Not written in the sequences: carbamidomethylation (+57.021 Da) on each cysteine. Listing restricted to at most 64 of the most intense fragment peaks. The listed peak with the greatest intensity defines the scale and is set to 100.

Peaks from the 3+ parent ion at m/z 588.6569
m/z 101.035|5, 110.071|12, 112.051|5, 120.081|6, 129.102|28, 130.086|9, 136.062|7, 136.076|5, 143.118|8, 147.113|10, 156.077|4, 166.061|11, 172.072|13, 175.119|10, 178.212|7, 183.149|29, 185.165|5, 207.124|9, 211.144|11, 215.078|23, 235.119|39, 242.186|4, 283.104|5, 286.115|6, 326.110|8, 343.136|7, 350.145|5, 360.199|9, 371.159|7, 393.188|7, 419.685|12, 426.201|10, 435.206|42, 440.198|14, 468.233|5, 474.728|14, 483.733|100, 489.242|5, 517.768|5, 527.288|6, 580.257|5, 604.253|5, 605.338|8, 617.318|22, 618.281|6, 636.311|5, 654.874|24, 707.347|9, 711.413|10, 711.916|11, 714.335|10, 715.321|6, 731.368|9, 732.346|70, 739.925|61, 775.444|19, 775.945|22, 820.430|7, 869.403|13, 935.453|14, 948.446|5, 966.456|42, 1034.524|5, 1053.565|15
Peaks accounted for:
739.925	y13 2+
654.874	y11 2+
775.945	y14 2+ isotope
775.444	y14 2+
1053.565	y9
711.916	y12 2+ isotope
711.413	y12 2+
175.119	y1
714.335	y6-NH3
360.199	y3
731.368	y6
605.338	y10 2+
527.288	y9 2+
618.281	y5
489.242	y4
Best hit: (ac)-GNAGLVRPPKLEEGQR as its M+1 isotope (prob. 85%) / (ac)-GN(deam)AGLVRPPKLEEGQR (prob. 5%)
A deamidated peptide is hard to tell from a heavier isotope of the unmodified one.
Mods: acetylation on the N-terminus; Calculated monoisotopic mass: 1761.9486 Da; Order not fixed by the main ion series: G1-N2, P8-K10, G14-Q15

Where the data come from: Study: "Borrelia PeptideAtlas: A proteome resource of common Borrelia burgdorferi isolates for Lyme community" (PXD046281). Organism: Borreliella burgdorferi. Conditions of this sample: run type: fraction series; strain: B31-5A4; extract: total proteome, high pH reversed-phase fractionation; fraction: fraction 2.